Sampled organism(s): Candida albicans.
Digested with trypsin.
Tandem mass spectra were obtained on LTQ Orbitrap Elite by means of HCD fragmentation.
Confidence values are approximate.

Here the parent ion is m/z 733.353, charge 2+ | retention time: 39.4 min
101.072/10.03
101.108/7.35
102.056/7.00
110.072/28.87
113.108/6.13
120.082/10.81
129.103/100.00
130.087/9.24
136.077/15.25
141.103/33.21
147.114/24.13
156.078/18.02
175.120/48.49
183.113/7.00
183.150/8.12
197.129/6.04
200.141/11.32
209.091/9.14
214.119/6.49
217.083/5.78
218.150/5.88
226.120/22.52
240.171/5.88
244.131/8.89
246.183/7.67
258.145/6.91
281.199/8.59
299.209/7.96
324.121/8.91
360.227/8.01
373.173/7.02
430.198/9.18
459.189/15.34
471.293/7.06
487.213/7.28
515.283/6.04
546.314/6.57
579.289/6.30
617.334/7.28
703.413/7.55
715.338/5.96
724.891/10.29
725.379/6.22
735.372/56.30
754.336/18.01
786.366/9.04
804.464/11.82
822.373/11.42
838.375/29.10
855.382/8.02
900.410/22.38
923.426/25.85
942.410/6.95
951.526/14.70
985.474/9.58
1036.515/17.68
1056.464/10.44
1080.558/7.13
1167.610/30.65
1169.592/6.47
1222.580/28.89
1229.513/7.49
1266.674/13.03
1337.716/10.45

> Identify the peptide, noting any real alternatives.
DKGEITNEQFER (prob. 98%)

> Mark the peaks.
101.072 is Imm-Q | 101.108 is Imm-K | 102.056 is Imm-E | 120.082 is Imm-F | 175.120 is y1 | 226.120 is b2-18 | 244.131 is b2 | 430.198 is b4 | 579.289 is y4 | 822.373 is y6 | 923.426 is y7 | 1036.515 is y8 | 1222.580 is y10
Probable second peptide in the scan: KAVSEFTSEAIKR, 2+, precursor 733.41. Ions: 200.141 is b2 | 299.209 is b3 | 515.283 is b5 | 703.413 is y6 | 804.464 is y7 | 951.526 is y8 | 1167.610 is y10 | 1266.674 is y11 | 1337.716 is y12